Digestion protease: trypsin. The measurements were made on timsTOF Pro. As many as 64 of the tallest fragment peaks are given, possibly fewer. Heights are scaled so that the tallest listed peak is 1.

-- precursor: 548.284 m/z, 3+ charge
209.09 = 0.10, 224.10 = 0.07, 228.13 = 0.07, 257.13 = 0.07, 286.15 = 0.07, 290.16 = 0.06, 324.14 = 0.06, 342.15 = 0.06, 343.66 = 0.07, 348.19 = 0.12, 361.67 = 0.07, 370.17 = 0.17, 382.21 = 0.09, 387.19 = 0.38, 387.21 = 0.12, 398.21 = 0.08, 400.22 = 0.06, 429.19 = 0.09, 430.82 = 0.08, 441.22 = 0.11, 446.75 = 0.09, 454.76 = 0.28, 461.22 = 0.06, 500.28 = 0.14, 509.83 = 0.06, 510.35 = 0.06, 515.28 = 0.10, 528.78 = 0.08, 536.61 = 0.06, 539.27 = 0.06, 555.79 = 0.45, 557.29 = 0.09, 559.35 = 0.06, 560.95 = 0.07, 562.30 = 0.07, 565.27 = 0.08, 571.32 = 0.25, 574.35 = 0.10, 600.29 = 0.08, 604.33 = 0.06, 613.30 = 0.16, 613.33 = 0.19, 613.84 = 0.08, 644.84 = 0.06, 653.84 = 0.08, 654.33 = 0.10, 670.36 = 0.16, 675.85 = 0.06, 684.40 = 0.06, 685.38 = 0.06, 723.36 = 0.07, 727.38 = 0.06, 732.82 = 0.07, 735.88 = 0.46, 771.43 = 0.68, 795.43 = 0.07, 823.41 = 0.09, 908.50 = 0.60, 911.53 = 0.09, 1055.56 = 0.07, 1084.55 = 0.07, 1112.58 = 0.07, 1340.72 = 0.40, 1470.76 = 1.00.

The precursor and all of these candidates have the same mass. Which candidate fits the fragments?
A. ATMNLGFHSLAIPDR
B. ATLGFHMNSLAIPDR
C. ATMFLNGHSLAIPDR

Best fit: A
A count of matched b and y ions gives 13 for A, 7 for B and 10 for C.

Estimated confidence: 99%
Fragment annotation: 1470.76 y13 | 771.43 y7 | 908.50 y8 | 735.88 y13^2+ | 387.19 y3 | 454.76 y8^2+ | 571.32 y5 | 613.33 y11^2+ | 370.17 y3-NH3 | 670.36 y12^2+ | 500.28 y4 | 1112.58 y10 | 228.13 NL internal | 1055.56 y9 | 604.33 y11-H2O^2+ | 727.38 y13-NH3^2+ | 684.40 y6